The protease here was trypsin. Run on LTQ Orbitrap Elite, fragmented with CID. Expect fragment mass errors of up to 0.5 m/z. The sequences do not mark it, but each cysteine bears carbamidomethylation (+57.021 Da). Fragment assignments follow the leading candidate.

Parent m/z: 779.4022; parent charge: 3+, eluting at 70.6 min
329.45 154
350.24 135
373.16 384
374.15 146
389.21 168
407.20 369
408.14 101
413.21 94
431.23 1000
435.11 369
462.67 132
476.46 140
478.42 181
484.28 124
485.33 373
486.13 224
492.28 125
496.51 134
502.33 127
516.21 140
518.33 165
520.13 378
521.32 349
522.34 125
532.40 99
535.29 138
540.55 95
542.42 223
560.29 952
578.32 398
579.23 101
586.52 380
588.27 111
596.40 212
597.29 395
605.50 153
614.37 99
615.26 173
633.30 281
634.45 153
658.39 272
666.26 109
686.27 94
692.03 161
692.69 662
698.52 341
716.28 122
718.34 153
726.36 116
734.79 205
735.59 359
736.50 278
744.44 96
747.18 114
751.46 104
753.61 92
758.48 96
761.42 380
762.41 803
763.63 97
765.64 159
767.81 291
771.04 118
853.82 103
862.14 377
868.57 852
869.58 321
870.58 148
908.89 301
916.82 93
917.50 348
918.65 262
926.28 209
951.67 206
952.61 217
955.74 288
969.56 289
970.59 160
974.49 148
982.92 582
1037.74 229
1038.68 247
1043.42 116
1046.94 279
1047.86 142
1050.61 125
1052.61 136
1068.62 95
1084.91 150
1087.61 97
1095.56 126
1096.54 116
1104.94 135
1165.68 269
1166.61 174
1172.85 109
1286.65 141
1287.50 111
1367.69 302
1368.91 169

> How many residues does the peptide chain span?
The peptide is 21 residues long.

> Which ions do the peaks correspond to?
b3 at 373.16 | b8++ at 476.46 | y9++ at 485.33 | y5 at 521.32 | y5 isotope at 522.34 | y11++ at 586.52 | b5-H2O at 596.40 | b5-NH3 at 597.29 | b5 at 614.37 | y6 at 658.39 | b13++ at 734.79 | b6 at 751.46 | y16++ at 862.14 | y8 at 868.57 | y8 isotope at 869.58 | b16++ at 908.89 | y17++ at 926.28 | y9 at 969.56 | y9 isotope at 970.59 | y18++ at 982.92 | b9 at 1050.61 | b20++ at 1095.56 | b10 at 1165.68 | b10 isotope at 1166.61 | y12 at 1286.65 | y12 isotope at 1287.50 | b12 at 1367.69

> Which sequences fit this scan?
MIQIQHSIVDSDTPIHSSLSK (99%)

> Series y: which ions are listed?
y5, y6, y8, y9, y11, y12, y16, y17 and y18.

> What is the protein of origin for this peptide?
Protein-glutamine gamma-glutamyltransferase (HNR31_002346, A0A7W0BYC6), residues 1 to 21.

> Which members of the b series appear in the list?
b3, b5, b6, b8, b9, b10, b12, b13, b16 and b20.